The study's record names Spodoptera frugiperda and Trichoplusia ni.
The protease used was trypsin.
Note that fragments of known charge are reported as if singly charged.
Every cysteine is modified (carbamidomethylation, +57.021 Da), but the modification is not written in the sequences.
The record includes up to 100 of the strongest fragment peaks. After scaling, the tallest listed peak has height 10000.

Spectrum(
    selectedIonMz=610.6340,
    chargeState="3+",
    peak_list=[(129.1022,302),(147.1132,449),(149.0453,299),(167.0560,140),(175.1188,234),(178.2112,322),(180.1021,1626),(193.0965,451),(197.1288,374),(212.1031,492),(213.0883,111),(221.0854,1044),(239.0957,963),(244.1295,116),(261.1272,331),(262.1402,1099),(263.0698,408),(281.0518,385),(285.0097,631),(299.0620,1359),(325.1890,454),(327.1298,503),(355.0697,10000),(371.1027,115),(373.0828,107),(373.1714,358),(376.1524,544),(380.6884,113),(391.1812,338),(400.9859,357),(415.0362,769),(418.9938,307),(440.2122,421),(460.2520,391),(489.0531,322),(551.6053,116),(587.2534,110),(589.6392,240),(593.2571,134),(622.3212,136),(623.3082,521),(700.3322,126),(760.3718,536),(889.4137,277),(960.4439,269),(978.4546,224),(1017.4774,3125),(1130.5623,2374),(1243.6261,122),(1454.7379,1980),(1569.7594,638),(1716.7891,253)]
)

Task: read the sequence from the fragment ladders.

The 3+ precursor ion, m/z 610.6340, has neutral mass 1828.880 Da.

y fragments, read from the C-terminus, starting with one water and one proton (19.018):
y1 175.1188: +156.1010 = R
y? 460.2520: +285.1332 = a gap that may be E + R, or V + W (this step gives no order)
y? 623.3082: +163.0562 = Y
y? 760.3718: +137.0636 = H
y? 889.4137: +129.0419 = E
y? 960.4439: +71.0302 = A
y? 1017.4774: +57.0335 = G
y? 1130.5623: +113.0849 = L/I
y? 1454.7379: +324.1756 = unidentified residues
y? 1569.7594: +115.0215 = D
y? 1716.7891: +147.0297 = M(+15.99)
Remaining mass between the last y ion and MH+: 113.10 = L/I

b fragments, read from the N-terminus, starting with one proton (1.007):
b2 261.1272: +260.1199 = a gap that may be L/I + M(+15.99), or P + Y (this step gives no order)
b3 376.1524: +115.0252 = D
b5 587.2534: +211.1010 = a gap that may be N + P (this step gives no order)
b6 700.3322: +113.0788 = L/I

Putting the steps together: LM(ox)D{211.1010}LLGAEHY{285.1332}R. This is not a full sequence. Mass does not tell L from I, so L stands for either.

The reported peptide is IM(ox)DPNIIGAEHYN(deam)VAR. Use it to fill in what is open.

- PN: calculated 211.096, observed 211.1010
- N(deam)VA: calculated 285.132, observed 285.1332
The peptide's calculated mass is 1828.878 Da.

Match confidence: 95%
Explained peaks:
1017.4774  y9
1130.5623  y10
1454.7379  y13
1569.7594  y14
376.1524  b3
760.3718  y6
623.3082  y5
327.1298  int(DPN)
325.1890  int(PNI)
440.2122  int(DPNI)
460.2520  y4
197.1288  b2-CH4SO
261.1272  b2
889.4137  y7
960.4439  y8
1716.7891  y15
175.1188  y1
622.3212  y11++
700.3322  b6
1243.6261  y11
380.6884  y6++
587.2534  b5